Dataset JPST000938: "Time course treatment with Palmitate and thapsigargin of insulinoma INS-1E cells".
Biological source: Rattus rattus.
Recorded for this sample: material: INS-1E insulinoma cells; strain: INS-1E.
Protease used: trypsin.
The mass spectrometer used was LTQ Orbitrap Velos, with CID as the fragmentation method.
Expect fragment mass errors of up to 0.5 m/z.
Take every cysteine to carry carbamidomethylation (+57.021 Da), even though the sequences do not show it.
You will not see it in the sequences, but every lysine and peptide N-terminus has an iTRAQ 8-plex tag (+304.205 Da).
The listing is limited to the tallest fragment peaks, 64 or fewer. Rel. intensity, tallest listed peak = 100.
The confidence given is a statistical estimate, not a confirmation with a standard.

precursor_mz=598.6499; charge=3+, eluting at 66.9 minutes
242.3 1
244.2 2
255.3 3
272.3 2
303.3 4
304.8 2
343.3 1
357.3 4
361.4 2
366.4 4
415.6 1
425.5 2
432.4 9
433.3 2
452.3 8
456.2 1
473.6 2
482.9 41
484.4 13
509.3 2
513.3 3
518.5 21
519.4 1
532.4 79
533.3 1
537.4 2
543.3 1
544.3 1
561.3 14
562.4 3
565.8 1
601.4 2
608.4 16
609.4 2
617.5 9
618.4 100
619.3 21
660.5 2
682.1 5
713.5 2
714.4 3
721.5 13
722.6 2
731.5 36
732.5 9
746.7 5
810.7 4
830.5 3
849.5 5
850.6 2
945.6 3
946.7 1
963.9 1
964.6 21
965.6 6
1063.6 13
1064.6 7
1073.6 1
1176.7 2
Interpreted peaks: 303.3 (y2), 432.4 (y3), 561.3 (y4), 618.4 (y5), 731.5 (y6), 366.4 (y6^2), 830.5 (y7), 945.6 (y8), 1073.6 (y9), 537.4 (y9^2), 452.3 (b1), 608.4 (b3), 721.5 (b4), 849.5 (b5), 964.6 (b6), 482.9 (b6^2), 1063.6 (b7), 532.4 (b7^2), 617.5 (b9^2), 682.1 (b10^2), 746.7 (b11^2), 810.7 (b12^2), 713.5 (y6-H2O), 714.4 (y6-NH3), 357.3 (y6-H2O^2), 433.3 (y3 13C), 562.4 (y4 13C), 609.4 (b3 13C), 619.3 (y5 13C), 722.6 (b4 13C), 732.5 (y6 13C), 850.6 (b5 13C), 946.7 (y8 13C), 965.6 (b6 13C), 1064.6 (b7 13C)
Rank 1: M[+15.9949]GVIQDVLGEEQR
Reliability: near certain, 99%
Also possible: nothing close
Modified residues: oxidation on M1
Formula: C68[13C]7H128N21[15N]O26S
Calculated monoisotopic mass: 1792.9296 Da
Precursor mass error: -1.0 ppm
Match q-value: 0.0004
Precursor neutral mass: 1792.928 Da